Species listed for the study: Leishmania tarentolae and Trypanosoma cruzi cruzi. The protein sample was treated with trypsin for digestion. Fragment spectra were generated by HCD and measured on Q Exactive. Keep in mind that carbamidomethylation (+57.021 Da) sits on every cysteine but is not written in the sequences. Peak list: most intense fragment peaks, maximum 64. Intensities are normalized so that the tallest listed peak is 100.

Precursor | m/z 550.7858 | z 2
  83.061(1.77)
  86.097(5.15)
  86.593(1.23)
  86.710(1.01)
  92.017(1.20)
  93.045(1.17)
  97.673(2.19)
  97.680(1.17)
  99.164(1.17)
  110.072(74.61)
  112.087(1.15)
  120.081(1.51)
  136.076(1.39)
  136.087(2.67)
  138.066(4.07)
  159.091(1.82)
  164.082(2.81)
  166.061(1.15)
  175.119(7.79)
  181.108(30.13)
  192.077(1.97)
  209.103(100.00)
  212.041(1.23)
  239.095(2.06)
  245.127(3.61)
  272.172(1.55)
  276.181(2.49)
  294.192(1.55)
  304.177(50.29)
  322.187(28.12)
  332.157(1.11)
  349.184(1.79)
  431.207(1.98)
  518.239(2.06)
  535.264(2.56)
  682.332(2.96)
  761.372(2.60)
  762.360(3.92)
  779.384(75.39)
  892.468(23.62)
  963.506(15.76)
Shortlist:
1) HAIPFWSSR | confident, 99%
Modifications: none
Calculated monoisotopic mass: 1099.5563 Da
Share of listed intensity explained: 93%
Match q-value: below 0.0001
From protein: Uncharacterized protein (LtaPh_3538400, A0A640KV72)
Location: 172-180
Protein's organism: Leishmania tarentolae
Order taken from the database: none
Fragment assignments:
imm. L/I	86.097
imm. H	110.072
imm. R-NH3	112.087
imm. F	120.081
imm. W	159.091
y1	175.119
a2	181.108
b2	209.103
y2-NH3	245.127
a3	294.192
b3-H2O	304.177
b3	322.187
y3-NH3	332.157
y3	349.184
int. PFW	431.207
y4-NH3	518.239
y4	535.264
y5	682.332
y6-H2O	761.372
y6-NH3	762.360
y6	779.384
y7	892.468
y8	963.506